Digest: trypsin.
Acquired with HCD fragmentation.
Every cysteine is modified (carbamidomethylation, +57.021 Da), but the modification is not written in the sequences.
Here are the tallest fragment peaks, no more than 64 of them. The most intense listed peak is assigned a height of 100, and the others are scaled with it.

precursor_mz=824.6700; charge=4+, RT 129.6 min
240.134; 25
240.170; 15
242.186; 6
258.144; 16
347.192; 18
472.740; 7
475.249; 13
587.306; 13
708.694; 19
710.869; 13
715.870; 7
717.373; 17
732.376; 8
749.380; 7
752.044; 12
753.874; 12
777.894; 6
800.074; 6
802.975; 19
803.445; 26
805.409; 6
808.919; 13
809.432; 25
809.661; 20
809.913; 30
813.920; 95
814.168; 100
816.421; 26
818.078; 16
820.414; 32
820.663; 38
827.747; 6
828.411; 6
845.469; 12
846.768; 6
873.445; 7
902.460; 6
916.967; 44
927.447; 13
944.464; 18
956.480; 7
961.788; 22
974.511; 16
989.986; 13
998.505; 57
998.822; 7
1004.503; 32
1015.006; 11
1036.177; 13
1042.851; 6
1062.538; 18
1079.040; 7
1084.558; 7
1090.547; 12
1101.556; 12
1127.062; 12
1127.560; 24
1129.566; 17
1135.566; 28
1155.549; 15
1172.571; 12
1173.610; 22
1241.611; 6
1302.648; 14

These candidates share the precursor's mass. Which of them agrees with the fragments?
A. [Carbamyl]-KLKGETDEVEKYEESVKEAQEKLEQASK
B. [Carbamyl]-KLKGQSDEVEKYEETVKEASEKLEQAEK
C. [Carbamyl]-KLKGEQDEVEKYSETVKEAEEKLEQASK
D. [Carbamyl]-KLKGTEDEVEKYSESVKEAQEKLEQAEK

D - [Carbamyl]-KLKGTEDEVEKYSESVKEAQEKLEQAEK.

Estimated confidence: 0.99
Peak labels:
347.192	y3 +AEK
475.249	y4 +Q
717.373	y6 +LE
845.469	y7 +K
974.511	y8 +E
1173.610	y10 +AQ
587.306	y10++
1302.648	y11 +E
715.870	y12++ +K
808.919	y14++ +SV
873.445	y15++ +E
916.967	y16++ +S
998.505	y17++ +Y
1062.538	y18++ +K
708.694	y18+++
1127.062	y19++ +E
827.747	y21+++ +EV
961.788	y25+++
1004.503	y26+++ +K
944.464	b8
472.740	b8++
1172.571	b10 +VE
732.376	b12++ +KY
258.144	y2-H2O
1084.558	y9-H2O
989.986	y17-NH3++
927.447	b8-NH3
1155.549	b10-NH3
820.414	parent-NH3++++
242.186	int. LK
820.663	parent-NH3++++ isotope
1127.560	y19++ isotope